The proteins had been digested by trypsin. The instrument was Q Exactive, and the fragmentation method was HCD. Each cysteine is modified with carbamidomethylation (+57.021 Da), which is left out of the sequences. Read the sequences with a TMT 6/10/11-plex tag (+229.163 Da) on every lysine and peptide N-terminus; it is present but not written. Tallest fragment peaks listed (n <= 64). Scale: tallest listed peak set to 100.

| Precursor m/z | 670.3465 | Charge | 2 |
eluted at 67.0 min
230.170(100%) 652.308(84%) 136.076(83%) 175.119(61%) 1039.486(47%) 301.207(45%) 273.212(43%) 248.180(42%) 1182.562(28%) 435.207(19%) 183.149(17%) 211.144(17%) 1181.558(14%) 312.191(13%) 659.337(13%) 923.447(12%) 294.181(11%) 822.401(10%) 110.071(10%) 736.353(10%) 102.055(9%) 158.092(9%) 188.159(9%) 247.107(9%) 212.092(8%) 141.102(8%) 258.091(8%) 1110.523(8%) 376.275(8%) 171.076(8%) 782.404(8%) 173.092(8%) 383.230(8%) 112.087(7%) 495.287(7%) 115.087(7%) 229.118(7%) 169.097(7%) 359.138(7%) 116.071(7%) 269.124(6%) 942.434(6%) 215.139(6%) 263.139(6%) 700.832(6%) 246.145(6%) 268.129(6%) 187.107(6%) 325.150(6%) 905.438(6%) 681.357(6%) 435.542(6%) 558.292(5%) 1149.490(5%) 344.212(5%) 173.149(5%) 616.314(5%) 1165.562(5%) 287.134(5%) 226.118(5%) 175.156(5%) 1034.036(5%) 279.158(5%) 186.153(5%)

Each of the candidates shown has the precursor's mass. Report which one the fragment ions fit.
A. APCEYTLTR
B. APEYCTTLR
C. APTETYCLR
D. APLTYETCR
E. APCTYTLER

E, namely APCTYTLER. Count of matched b and y ions: 7 for A, 5 for B, 5 for C, 5 for D and 10 for E.

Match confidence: 99%
Assigned peaks: 175.119 -> y1 | 681.357 -> y5 | 782.404 -> y6 | 942.434 -> y7 | 1039.486 -> y8 | 301.207 -> b1 | 558.292 -> b3 | 659.337 -> b4 | 822.401 -> b5 | 923.447 -> b6 | 158.092 -> y1-NH3 | 287.134 -> y2-NH3 | 905.438 -> b6-H2O | 273.212 -> a1 | 359.138 -> internal-PCT | 102.055 -> imm. E | 112.087 -> imm. R-NH3 | 136.076 -> imm. Y | 230.170 -> intact tag